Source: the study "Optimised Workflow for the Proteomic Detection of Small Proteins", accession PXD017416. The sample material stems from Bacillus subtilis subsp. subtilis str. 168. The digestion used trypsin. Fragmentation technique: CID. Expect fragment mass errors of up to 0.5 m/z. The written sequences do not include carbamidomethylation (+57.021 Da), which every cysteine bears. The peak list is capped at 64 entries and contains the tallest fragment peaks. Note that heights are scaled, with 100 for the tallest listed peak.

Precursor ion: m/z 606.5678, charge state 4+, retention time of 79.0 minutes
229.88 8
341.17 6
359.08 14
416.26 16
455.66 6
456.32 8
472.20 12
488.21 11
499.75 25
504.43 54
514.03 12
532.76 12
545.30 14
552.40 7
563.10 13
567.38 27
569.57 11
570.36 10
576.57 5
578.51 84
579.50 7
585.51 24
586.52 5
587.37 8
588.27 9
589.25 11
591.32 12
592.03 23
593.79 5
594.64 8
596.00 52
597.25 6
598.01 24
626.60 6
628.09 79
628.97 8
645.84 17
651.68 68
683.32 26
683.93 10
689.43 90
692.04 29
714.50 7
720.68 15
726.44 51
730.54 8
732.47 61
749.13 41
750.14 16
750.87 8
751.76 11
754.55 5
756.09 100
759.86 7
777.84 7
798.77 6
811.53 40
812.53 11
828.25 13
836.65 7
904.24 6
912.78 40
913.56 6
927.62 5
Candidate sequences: {"[Carbamyl]-DAEIKPMVNQVEFHPRLTQK": "70%"}
Assignments: 514.03 -> y8++, 578.51 -> y9++, 628.09 -> y10++, 692.04 -> y11++, 749.13 -> y12++, 499.75 -> y12+++, 798.77 -> y13++, 532.76 -> y13+++, 912.78 -> y15++, 651.68 -> y16+++, 689.43 -> y17+++, 732.47 -> y18+++, 756.09 -> y19+++, 229.88 -> b2, 359.08 -> b3, 472.20 -> b4, 828.25 -> b7, 927.62 -> b8, 585.51 -> b10++, 341.17 -> b3-H2O